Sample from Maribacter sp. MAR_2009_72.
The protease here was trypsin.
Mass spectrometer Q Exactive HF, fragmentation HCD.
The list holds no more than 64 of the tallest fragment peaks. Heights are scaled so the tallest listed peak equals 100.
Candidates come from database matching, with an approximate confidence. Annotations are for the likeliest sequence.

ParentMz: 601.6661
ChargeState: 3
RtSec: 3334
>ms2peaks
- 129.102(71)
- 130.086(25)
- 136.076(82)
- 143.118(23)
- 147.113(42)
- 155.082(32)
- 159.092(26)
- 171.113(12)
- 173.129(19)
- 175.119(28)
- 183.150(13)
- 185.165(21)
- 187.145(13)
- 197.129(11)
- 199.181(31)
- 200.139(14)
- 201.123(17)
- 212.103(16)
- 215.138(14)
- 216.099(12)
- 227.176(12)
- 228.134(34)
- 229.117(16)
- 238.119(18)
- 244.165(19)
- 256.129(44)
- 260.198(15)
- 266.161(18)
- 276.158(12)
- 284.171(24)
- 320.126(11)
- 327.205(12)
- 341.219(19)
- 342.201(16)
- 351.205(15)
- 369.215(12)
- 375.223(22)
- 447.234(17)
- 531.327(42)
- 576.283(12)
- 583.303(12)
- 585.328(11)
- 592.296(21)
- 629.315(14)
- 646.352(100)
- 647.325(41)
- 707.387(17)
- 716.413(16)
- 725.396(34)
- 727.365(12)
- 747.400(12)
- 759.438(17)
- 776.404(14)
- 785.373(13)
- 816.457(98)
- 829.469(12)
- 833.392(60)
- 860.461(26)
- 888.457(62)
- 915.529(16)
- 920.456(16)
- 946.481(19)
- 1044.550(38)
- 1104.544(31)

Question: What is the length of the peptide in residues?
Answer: It has 17 residues.

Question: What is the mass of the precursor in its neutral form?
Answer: 1801.976 Da, which is the difference m/z − 1.00728 multiplied by 3.

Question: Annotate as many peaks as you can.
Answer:
175.119: y1
531.327: y5
646.352: y6
759.438: y7
816.457: y8
915.529: y9
725.396: b7
888.457: b8
1044.550: b10
707.387: b7-H2O
860.461: a8
136.076: Y immonium

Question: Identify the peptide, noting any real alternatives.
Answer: AAREPLSYVGIN(deam)SVGLR, near certain, 99%

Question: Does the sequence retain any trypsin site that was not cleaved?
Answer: After R3; 1 in total.

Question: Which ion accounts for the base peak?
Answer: m/z 646.352 represents y6, namely the last 6 residues (NSVGLR), charge 1+.

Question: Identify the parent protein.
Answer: Acyl-[acyl-carrier-protein]--UDP-N-acetylglucosamine O-acyltransferase (SAMN05192540_2958, A0A1H4RTD3, Maribacter dokdonensis), residues 180 to 196 (not unique: other genes encoding it, 2).